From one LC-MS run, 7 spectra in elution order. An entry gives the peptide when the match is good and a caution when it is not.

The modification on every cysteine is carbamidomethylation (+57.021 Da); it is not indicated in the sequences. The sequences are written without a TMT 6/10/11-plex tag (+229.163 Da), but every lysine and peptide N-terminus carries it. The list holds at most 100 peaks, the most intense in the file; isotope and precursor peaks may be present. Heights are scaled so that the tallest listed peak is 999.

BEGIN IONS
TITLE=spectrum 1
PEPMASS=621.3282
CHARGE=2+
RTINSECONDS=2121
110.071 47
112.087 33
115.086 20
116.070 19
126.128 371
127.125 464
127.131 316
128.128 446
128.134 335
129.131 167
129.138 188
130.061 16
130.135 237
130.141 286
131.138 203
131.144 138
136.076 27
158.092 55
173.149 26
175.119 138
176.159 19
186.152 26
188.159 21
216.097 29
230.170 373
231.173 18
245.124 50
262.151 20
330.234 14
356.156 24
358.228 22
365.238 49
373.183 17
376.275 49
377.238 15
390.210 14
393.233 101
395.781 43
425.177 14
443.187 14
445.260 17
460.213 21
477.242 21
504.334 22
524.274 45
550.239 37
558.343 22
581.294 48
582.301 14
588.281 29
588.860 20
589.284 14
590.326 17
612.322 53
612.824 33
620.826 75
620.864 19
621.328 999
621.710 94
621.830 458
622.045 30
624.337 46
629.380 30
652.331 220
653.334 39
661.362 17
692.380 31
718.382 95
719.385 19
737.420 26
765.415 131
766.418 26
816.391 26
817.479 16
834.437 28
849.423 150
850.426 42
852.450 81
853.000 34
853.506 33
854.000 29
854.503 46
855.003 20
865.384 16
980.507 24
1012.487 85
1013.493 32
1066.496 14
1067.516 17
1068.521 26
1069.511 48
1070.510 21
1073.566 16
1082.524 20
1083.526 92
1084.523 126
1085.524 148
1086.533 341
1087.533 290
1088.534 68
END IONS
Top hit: YMGALSQSR (99%)
Precursor error: -1.5 ppm
Explained intensity: 73%
Bond coverage: 8 of 8
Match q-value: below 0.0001
Labelled peaks:
621.328: p++
127.125: tag reporter
621.830: p++ iso1
128.128: tag reporter
230.170: tag ion
126.128: tag reporter
128.134: tag reporter
127.131: tag reporter
130.141: tag reporter
130.135: tag reporter
652.331: b4+
131.138: tag reporter
129.138: tag reporter
129.131: tag reporter
849.423: y8+
175.119: y1+
131.144: tag reporter
765.415: b5+
393.233: b1+
718.382: y7+
852.450: b6+
158.092: y1-NH3+
612.322: p-H2O++
245.124: y2-NH3+
365.238: a1+
581.294: b3+
624.337: a4+
524.274: b2+
850.426: y8+ iso1
653.334: b4+ iso1
112.087: imm R-NH3
612.824: p-H2O++ iso1
834.437: b6-H2O+
136.076: imm Y
737.420: a5+
766.418: b5+ iso1
980.507: b7+
477.242: y4+
460.213: y4-NH3+
262.151: y2+
719.385: y7+ iso1
231.173: tag ion iso1
590.326: y5+
661.362: y6+
373.183: y3-NH3+
390.210: y3+
582.301: b3+ iso1

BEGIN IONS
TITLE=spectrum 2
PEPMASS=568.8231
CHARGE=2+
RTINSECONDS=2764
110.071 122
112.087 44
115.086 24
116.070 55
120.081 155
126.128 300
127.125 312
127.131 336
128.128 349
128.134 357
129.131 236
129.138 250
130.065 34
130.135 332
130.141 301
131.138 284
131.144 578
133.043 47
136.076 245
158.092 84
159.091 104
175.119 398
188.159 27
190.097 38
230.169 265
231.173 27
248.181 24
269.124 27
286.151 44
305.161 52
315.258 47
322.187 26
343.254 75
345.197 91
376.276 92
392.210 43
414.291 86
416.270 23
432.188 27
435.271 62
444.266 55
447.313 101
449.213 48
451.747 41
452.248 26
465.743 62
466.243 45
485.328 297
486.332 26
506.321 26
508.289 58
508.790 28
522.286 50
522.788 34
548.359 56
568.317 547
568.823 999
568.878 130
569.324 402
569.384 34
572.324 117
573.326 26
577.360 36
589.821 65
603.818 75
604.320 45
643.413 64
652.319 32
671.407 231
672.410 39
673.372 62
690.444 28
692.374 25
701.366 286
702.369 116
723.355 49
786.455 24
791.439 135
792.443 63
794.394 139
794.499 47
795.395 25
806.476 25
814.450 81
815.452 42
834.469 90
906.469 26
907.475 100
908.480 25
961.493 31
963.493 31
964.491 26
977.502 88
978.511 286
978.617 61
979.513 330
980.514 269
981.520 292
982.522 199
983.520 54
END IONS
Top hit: LAAWYQR (99%)
Precursor error: -2.2 ppm
Explained intensity: 58%
Bond coverage: 6 of 6
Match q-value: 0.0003
Labelled peaks:
568.823: p++
131.144: tag reporter
569.324: p++ iso1
175.119: y1+
128.134: tag reporter
128.128: tag reporter
127.131: tag reporter
130.135: tag reporter
127.125: tag reporter
130.141: tag reporter
126.128: tag reporter
485.328: b3+
131.138: tag reporter
230.169: tag ion
129.138: tag reporter
136.076: imm Y
129.131: tag reporter
671.407: b4+
794.394: y6+
159.091: imm W
834.469: b5+
414.291: b2+
158.092: y1-NH3+
343.254: b1+
643.413: a4+
723.355: y5+
449.213: y3-NH3+
315.258: a1+
286.151: y2-NH3+
112.087: imm R-NH3
672.410: b4+ iso1
652.319: y4+
231.173: tag ion iso1
486.332: b3+ iso1
795.395: y6+ iso1
806.476: a5+

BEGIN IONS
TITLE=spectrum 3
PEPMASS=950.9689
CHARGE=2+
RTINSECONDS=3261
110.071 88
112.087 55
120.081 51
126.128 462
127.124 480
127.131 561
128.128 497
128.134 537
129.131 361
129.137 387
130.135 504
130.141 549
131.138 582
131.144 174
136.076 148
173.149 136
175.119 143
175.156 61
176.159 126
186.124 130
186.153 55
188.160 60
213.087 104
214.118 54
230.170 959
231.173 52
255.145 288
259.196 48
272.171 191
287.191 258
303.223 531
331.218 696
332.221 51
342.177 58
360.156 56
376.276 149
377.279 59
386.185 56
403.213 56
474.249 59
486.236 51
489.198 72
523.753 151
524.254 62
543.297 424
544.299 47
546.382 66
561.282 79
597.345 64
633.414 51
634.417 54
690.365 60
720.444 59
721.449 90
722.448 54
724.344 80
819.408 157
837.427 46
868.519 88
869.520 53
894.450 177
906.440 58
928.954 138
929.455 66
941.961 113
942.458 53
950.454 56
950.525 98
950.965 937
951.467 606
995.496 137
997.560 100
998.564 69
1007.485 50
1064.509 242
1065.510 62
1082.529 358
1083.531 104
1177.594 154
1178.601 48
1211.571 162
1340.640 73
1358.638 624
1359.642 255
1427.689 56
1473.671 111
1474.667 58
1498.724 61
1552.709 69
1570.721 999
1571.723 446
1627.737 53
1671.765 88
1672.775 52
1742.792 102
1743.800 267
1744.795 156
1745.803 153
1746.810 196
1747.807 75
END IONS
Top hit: TPDFESTGLYSAMPR (99%)
Precursor error: -0.4 ppm
Explained intensity: 80%
Bond coverage: 14 of 14
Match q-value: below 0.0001
Labelled peaks:
1570.721: y14+
230.170: tag ion
950.965: p++
331.218: b1+
1358.638: y12+
951.467: p++ iso1
131.138: tag reporter
127.131: tag reporter
130.141: tag reporter
128.134: tag reporter
303.223: a1+
130.135: tag reporter
128.128: tag reporter
127.124: tag reporter
126.128: tag reporter
1571.723: y14+ iso1
543.297: b3+
129.137: tag reporter
129.131: tag reporter
1082.529: y10+
255.145: y2-NH3+
1359.642: y12+ iso1
1064.509: b8+
272.171: y2+
894.450: y8+
131.144: tag reporter
1211.571: y11+
819.408: b5+
1177.594: b9+
136.076: imm Y
175.119: y1+
995.496: y9+
941.961: p-H2O++
1473.671: y13+
1083.531: y10+ iso1
213.087: int. PD
724.344: y6+
561.282: y5+
489.198: int. PDFE
1552.709: y14-H2O+
1065.510: b8+ iso1
1498.724: b12+
690.365: b4+
474.249: y4+
1474.667: y13+ iso1
906.440: b6+
403.213: y3+
1427.689: b11+
360.156: int. PDF
386.185: y3-NH3+
112.087: imm R-NH3
942.458: p-H2O++ iso1
231.173: tag ion iso1
332.221: b1+ iso1
120.081: imm F
1007.485: b7+
1178.601: b9+ iso1
544.299: b3+ iso1
837.427: y7+

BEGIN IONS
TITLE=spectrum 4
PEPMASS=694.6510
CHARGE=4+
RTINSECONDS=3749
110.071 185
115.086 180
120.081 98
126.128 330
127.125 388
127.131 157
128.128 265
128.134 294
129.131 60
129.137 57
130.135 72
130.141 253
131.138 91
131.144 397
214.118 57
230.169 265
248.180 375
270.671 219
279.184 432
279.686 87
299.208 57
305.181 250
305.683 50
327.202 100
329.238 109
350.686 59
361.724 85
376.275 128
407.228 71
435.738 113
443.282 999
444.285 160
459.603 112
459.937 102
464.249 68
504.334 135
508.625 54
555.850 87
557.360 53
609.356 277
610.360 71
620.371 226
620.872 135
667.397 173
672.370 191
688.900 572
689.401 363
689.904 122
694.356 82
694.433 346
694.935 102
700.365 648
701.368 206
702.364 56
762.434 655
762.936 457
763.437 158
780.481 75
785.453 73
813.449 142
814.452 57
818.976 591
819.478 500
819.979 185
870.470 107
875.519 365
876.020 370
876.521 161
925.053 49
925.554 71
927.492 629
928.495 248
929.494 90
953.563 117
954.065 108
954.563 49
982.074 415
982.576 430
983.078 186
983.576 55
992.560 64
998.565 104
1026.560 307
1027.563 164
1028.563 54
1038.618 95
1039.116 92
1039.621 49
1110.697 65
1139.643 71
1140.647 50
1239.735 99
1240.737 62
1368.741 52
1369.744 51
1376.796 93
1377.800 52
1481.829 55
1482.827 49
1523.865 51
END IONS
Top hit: TAKNSSVTEFILAGLTNQPGLR (60%)
Labelled peaks:
762.434: b10++
818.976: b11++
688.900: b9++
819.478: b11++ iso1
762.936: b10++ iso1
131.144: tag reporter
127.125: tag reporter
876.020: b12++ iso1
875.519: b12++
689.401: b9++ iso1
126.128: tag reporter
1026.560: y10+
128.134: tag reporter
128.128: tag reporter
130.141: tag reporter
819.979: b11++ iso2
1027.563: y10+ iso1
876.521: b12++ iso2
763.437: b10++ iso2
127.131: tag reporter
689.904: b9++ iso2
120.081: imm F
1376.796: b9+
131.138: tag reporter
130.135: tag reporter
1139.643: y11+
129.131: tag reporter
129.137: tag reporter
1028.563: y10+ iso2
1377.800: b9+ iso1
1523.865: b10+
1140.647: y11+ iso1

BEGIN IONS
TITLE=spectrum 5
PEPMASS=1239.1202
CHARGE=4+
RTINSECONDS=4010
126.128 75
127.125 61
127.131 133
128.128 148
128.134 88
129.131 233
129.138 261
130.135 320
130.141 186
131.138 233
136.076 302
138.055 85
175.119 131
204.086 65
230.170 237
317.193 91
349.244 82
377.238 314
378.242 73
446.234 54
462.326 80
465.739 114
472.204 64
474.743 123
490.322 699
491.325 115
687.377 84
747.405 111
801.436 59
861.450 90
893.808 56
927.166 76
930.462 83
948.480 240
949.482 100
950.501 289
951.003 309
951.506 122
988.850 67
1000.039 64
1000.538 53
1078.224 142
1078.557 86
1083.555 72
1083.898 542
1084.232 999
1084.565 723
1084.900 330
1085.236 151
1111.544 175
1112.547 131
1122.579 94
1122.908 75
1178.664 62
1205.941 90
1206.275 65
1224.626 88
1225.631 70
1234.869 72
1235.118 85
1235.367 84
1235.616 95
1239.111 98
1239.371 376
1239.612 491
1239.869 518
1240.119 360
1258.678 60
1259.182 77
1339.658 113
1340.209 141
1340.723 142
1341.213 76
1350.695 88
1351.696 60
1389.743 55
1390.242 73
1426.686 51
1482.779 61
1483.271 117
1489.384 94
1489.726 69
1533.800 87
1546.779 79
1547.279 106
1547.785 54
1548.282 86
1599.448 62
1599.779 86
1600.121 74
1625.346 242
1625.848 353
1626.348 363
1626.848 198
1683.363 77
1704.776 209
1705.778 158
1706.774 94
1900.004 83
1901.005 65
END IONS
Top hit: FLPCNSYIDSYDPSTGEVYCKVPNSGKEEIEAAVEAAR (99%)
Precursor error: +1.2 ppm
Explained intensity: 83%
Bond coverage: 22 of 37
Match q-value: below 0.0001
Labelled peaks:
1084.232: y26+++ iso1
1084.565: y26+++ iso2
490.322: b2+
1083.898: y26+++
1239.869: p++++ iso3
1239.612: p++++ iso2
1239.371: p++++ iso1
1626.348: y26++ iso2
1625.848: y26++ iso1
1084.900: y26+++ iso3
130.135: tag reporter
377.238: b1+
951.003: y16++ iso1
136.076: imm Y
950.501: y16++
129.138: tag reporter
1625.346: y26++
948.480: b6+
230.170: tag ion
131.138: tag reporter
129.131: tag reporter
1704.776: b12+
1626.848: y26++ iso3
130.141: tag reporter
1111.544: b7+
1705.778: b12+ iso1
128.128: tag reporter
1340.209: y20++
127.131: tag reporter
175.119: y1+
1112.547: b7+ iso1
951.506: y16++ iso2
1483.271: y23++ iso1
491.325: b2+ iso1
1339.658: b9+
747.405: b4+
949.482: b6+ iso1
1239.111: p++++
1235.616: p-NH3++++ iso3
1706.774: b12+ iso2
317.193: y3+
861.450: b5+
1224.626: b8+
128.134: tag reporter
1235.118: p-NH3++++ iso1
687.377: y7+
1235.367: p-NH3++++ iso2
1900.004: y16+
930.462: b6-H2O+
349.244: a1+
462.326: a2+
1259.182: y19++ iso1
126.128: tag reporter
1390.242: y21++ iso1
378.242: b1+ iso1
1234.869: p-NH3++++
1083.555: a7+
1225.631: b8+ iso1
988.850: y23+++
1901.005: y16+ iso1
472.204: int. PSTGE
1000.039: y17++
1178.664: y18++
127.125: tag reporter
1482.779: y23++
1258.678: y19++
801.436: y13++
893.808: y20+++
1389.743: y21++
446.234: y4+
1000.538: y17++ iso1
1426.686: b10+

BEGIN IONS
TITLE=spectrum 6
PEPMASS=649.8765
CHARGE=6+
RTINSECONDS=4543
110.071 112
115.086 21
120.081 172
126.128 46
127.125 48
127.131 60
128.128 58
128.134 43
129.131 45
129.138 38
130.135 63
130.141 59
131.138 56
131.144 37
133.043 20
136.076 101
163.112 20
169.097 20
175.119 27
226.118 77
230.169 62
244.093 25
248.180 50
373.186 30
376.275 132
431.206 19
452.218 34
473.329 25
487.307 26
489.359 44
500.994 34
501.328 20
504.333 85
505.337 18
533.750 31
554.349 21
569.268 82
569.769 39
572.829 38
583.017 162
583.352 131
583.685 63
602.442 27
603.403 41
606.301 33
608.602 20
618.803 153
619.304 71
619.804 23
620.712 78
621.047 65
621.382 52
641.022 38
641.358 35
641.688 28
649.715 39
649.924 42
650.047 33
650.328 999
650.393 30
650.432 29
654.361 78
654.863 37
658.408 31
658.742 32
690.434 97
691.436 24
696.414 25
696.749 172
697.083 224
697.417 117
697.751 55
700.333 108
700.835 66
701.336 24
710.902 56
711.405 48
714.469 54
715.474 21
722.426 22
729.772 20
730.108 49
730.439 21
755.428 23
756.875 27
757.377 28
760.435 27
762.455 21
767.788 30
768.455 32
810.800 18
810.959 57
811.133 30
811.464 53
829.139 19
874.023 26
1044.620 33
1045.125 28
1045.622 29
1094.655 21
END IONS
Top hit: KAGLSLKDMDLIDVNEAFAPQFLSVQK (99%)
Precursor error: +0.1 ppm
Explained intensity: 47%
Bond coverage: 12 of 26
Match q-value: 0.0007
Labelled peaks:
697.083: b13+++ iso1
696.749: b13+++
120.081: imm F
583.017: b10+++
376.275: y1+
583.352: b10+++ iso1
697.417: b13+++ iso2
690.434: y4+
504.333: y2+
620.712: b11+++
621.047: b11+++ iso1
130.135: tag reporter
583.685: b10+++ iso2
230.169: tag ion
127.131: tag reporter
130.141: tag reporter
128.128: tag reporter
131.138: tag reporter
697.751: b13+++ iso3
811.464: b16+++ iso2
621.382: b11+++ iso2
730.108: b14+++ iso1
127.125: tag reporter
126.128: tag reporter
129.131: tag reporter
128.134: tag reporter
603.403: y3+
129.138: tag reporter
131.144: tag reporter
500.994: b8+++
1044.620: b13++
658.742: b12+++ iso1
658.408: b12+++
373.186: int. PQF
811.133: b16+++ iso1
767.788: b15+++
1045.622: b13++ iso2
1045.125: b13++ iso1
874.023: b10++
487.307: y2-NH3+
691.436: y4+ iso1
730.439: b14+++ iso2
729.772: b14+++
501.328: b8+++ iso1
810.800: b16+++
505.337: y2+ iso1

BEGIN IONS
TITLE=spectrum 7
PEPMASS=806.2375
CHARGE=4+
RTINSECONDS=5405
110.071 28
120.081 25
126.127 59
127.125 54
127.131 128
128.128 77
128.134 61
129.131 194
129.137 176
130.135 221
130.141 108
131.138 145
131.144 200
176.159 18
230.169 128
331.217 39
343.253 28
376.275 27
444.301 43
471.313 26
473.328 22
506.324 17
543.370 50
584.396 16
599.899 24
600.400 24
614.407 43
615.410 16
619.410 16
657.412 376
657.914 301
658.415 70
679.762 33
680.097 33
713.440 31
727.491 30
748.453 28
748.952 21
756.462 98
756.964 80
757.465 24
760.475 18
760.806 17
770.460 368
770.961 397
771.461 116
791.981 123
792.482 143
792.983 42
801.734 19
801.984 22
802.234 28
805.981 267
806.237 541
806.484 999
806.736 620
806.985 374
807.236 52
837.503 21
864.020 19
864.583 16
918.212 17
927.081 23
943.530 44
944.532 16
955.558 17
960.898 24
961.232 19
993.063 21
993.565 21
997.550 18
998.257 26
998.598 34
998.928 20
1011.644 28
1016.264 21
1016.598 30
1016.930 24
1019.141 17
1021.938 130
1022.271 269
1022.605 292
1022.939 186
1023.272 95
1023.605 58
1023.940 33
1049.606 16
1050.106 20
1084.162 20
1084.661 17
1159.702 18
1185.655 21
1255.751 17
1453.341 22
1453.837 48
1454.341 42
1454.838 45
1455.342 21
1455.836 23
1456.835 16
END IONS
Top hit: LQLETEIEALKEELLFMKK (99%)
Precursor error: +1.3 ppm
Explained intensity: 52%
Bond coverage: 12 of 18
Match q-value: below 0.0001
Labelled peaks:
806.484: p++++ iso1
806.736: p++++ iso2
806.237: p++++
806.985: p++++ iso3
130.135: tag reporter
131.144: tag reporter
129.131: tag reporter
129.137: tag reporter
131.138: tag reporter
230.169: tag ion
127.131: tag reporter
130.141: tag reporter
128.128: tag reporter
128.134: tag reporter
126.127: tag reporter
127.125: tag reporter
943.530: b6+
679.762: y11+++
680.097: y11+++ iso1
713.440: b4+
748.453: y8++
802.234: p-NH3++++ iso1
343.253: b1+
1011.644: y4+
376.275: y1+
471.313: b2+
120.081: imm F
927.081: y9++
801.984: p-NH3++++
993.063: b13++
993.565: b13++ iso1
1185.655: b8+
748.952: y8++ iso1
1050.106: b14++ iso1
864.020: b11++
801.734: p-H2O++++
760.475: y13+++
506.324: y4++
1019.141: y11++
760.806: y13+++ iso1
584.396: b3+
619.410: y6++
944.532: b6+ iso1
1049.606: b14++

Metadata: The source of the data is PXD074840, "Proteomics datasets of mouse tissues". Material from Mus musculus was analysed. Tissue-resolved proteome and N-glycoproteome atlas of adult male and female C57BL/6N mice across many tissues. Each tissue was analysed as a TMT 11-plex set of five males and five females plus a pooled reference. Experimental condition: strain: C57BL/6N; sex: male and female mixed in TMT set. Enzymatic digestion was performed using trypsin. Run on Orbitrap Exploris 240, fragmented with HCD.